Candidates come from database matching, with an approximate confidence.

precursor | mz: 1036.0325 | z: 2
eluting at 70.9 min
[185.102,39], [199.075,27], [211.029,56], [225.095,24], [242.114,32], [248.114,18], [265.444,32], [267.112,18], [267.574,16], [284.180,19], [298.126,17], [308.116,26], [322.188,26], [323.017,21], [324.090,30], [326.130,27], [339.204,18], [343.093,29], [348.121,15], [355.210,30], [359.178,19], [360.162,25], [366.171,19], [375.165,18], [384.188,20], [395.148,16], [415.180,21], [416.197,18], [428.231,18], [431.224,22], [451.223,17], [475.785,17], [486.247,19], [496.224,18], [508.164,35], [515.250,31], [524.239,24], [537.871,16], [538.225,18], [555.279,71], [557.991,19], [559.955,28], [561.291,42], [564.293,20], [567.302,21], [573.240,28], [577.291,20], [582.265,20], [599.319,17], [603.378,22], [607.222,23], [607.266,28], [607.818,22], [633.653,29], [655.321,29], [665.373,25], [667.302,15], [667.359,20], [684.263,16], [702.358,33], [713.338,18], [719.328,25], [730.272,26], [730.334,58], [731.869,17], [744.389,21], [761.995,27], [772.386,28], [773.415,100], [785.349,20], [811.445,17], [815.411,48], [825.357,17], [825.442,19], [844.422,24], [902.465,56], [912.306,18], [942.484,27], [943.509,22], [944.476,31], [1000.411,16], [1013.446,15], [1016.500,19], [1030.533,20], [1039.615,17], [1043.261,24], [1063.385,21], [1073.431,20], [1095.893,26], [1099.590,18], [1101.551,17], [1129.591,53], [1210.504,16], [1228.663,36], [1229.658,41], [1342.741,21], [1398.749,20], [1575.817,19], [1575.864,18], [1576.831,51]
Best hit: AVGMHSFLVVGAEPLDSSVR
Estimated confidence: fairly confident
Elemental formula: C91H147N25O28S | Protein match: Haloacid dehalogenase-like hydrolase domain-containing protein 3 (Hdhd3, A6J7V3) | Location: 203-222 | Precursor neutral mass: 2070.050 Da
Annotation: [(773.42, "y7+"), (730.33, "b7+"), (902.47, "y8+"), (1129.59, "y11+"), (1229.66, "y12+ 13C"), (1228.66, "y12+"), (942.48, "b9+"), (431.22, "y4-NH3+"), (1030.53, "y10+"), (1575.82, "y15+"), (359.18, "b4+")]

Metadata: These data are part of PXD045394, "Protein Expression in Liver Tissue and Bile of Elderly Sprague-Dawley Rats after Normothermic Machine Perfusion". Source organism: Rattus norvegicus. Sample details: strain: Sprague-Dawley; material: liver tissue. Digestion was done with trypsin. The measurements were made on impact II.